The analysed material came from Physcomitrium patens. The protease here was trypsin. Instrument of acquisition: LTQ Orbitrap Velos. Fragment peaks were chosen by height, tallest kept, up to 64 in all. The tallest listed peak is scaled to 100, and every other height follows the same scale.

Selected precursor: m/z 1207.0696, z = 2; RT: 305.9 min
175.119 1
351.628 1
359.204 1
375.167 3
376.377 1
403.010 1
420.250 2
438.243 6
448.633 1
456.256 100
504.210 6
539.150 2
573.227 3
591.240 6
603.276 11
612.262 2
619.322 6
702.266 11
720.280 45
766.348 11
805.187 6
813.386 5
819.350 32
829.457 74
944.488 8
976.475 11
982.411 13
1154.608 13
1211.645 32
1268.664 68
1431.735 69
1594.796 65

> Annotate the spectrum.
175.119 y1, 359.204 y3, 375.167 PYN internal, 438.243 y4-H2O, 456.256 y4, 504.210 PYNE internal, 573.227 b5-H2O, 591.240 b5, 603.276 PYNEV internal, 619.322 y5, 702.266 b6-H2O, 720.280 b6, 819.350 b7, 829.457 y7, 944.488 y8, 982.411 b8, 1154.608 y10, 1211.645 y11, 1268.664 y12, 1431.735 y13, 1594.796 y14

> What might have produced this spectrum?
1) (+42.01)-SSPYNEVYYGGPIDPLYPPSR (99%)